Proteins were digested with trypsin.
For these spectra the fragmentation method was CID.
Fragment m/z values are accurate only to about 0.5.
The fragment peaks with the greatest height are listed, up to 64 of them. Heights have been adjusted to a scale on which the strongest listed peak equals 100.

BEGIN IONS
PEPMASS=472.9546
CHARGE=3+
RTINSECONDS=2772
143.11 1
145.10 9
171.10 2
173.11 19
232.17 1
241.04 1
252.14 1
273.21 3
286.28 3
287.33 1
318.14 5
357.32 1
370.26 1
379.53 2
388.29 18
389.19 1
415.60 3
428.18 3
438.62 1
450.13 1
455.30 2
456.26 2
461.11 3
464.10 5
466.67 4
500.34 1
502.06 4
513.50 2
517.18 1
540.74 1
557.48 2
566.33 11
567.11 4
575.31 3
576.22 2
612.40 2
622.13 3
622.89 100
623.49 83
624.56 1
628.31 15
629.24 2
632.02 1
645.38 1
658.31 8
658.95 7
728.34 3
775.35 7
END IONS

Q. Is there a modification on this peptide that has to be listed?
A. Yes, this peptide carries a heavy SILAC label on K11 and a heavy SILAC label on K12.

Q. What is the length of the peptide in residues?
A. 12 residues long.

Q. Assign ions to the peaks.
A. 513.50 [y4] | 502.06 [y8++] | 622.89 [y10++ +LE] | 173.11 [b2 +TA] | 286.28 [b3 +L] | 658.31 [b6 +ENE] | 145.10 [a2]

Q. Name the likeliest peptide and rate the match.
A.
- TALENEFVLLK(+6)K(+6): 99%

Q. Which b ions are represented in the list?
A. b2, b3 and b6.